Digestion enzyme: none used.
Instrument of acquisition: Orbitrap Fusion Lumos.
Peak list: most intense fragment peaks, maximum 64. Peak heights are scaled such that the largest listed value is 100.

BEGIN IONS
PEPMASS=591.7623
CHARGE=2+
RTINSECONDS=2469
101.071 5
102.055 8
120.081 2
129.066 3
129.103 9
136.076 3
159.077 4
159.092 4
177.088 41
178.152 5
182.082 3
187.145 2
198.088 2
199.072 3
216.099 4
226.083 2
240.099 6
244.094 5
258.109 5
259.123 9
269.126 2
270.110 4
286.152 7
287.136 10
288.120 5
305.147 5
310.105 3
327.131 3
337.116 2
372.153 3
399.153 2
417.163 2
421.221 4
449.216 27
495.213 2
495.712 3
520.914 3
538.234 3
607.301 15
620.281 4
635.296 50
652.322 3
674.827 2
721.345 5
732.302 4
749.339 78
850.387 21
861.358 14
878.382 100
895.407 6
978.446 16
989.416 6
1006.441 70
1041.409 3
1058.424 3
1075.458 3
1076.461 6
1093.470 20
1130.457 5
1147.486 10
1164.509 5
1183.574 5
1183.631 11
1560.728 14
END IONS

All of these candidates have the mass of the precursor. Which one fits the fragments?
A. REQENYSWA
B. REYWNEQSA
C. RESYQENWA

Chosen: B (REYWNEQSA). Series b and y, matched ions: 2 for A, 9 for B and 2 for C.

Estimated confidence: 99%
Explained peaks:
101.071 → imm. Q
102.055 → imm. E
136.076 → imm. Y
159.077 → y2-H2O+
159.092 → imm. W
177.088 → y2+
198.088 → int. QS-H2O
216.099 → int. QS
226.083 → int. NE-H2O
240.099 → int. EQ-H2O
244.094 → int. NE
258.109 → int. EQ
269.126 → b2-NH3+
286.152 → b2+
287.136 → y3-H2O+
288.120 → y3-NH3+
305.147 → y3+
372.153 → int. NEQ
417.163 → y4-NH3+
421.221 → a3+
449.216 → b3+
495.213 → b7-NH3++
538.234 → b8-H2O++
607.301 → a4+
635.296 → b4+
721.345 → a5+
749.339 → b5+
850.387 → a6+
861.358 → b6-NH3+
878.382 → b6+
978.446 → a7+
989.416 → b7-NH3+
1006.441 → b7+
1075.458 → b8-H2O+
1093.470 → b8+